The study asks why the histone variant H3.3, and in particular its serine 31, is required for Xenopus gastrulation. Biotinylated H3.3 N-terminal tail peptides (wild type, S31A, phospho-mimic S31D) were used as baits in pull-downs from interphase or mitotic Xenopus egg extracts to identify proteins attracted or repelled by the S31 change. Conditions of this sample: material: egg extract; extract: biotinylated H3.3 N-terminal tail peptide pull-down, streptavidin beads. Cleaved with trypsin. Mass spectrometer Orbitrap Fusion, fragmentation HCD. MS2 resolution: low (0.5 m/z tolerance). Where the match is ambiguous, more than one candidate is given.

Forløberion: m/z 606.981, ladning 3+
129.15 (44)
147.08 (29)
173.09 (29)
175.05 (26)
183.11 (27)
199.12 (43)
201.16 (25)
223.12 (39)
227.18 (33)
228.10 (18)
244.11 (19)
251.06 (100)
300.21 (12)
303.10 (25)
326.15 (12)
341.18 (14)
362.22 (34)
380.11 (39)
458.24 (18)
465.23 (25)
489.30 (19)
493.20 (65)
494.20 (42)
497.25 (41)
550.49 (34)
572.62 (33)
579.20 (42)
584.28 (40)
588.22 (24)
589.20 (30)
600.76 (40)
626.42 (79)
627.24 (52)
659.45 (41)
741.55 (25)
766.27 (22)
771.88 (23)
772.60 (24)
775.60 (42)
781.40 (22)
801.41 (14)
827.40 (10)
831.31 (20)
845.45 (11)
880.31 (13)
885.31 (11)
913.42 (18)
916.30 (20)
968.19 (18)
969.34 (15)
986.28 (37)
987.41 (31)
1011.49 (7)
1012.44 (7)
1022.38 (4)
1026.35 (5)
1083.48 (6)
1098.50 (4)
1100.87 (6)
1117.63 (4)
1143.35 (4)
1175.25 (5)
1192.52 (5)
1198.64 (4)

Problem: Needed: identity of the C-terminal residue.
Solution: Lysine (K).

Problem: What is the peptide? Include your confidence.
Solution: KELSWLDDLMPESKK (0.99)

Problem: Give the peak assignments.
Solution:
m/z 129.15: y1-H2O
m/z 147.08: y1
m/z 362.22: y3
m/z 458.24: b4
m/z 465.23: y8-H2O++
m/z 588.22: y5
m/z 772.60: y13-H2O++ or b13++
m/z 781.40: y13++
m/z 1083.48: b9-NH3

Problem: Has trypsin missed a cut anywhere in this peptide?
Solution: Missed cleavage count: 2; located after K1 and K14.